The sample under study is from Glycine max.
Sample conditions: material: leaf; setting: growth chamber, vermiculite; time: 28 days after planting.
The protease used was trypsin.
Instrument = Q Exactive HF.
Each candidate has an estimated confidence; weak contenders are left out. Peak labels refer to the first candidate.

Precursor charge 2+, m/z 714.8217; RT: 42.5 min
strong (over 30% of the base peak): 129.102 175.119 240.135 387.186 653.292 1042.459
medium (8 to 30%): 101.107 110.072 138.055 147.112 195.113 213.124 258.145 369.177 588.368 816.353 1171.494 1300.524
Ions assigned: y10 1042.459, y1 175.119, b3 387.186, y7 653.292, b2-H2O 240.135, y8 816.353, y12 1300.524, b2 258.145, y11 1171.494, b3-H2O 369.177, a1 101.107
ID: KEEPEYGSGYGGR (near certain, 99%)
Modifications: none; Elemental formula: C61H89N17O23; Precursor error: -2.0 ppm; Intensity explained: 63%; Cleavages seen: 6 of 12; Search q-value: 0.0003; From protein: Uncharacterized protein (GLYMA_13G061100, A0A0R0GW88); Species: Glycine max; Neutral mass: 1427.629 Da